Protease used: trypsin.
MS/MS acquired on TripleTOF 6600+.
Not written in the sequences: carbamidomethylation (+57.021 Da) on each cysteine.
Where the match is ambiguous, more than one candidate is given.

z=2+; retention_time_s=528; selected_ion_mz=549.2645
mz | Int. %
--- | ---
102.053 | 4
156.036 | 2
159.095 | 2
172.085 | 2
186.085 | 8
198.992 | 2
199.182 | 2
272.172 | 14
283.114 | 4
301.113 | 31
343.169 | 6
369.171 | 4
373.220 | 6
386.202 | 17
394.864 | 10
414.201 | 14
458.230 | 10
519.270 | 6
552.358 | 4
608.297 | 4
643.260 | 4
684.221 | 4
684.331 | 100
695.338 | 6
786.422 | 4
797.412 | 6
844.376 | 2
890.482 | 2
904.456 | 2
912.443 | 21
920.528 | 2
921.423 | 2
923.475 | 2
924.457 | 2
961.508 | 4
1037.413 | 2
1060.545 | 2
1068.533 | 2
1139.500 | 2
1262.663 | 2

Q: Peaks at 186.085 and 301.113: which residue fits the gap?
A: A gap of 115.028 fits aspartate (D), residue mass 115.027.

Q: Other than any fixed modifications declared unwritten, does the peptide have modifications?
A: The answer is no.

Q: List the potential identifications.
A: ANDLPEGEPR
Probability: 0.99

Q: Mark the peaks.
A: 684.33 [y6], 301.11 [b3], 912.44 [y8], 386.20 [a4], 414.20 [b4], 272.17 [y2], 458.23 [y4], 186.09 [b2], 797.41 [y7]

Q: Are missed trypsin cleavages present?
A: It has none.

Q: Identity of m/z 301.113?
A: Peak m/z 301.113 -> b3: the first 3 residues (AND), charge 1+.

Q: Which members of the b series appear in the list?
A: b2, b3 and b4.

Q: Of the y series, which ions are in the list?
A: y2, y4, y6, y7 and y8.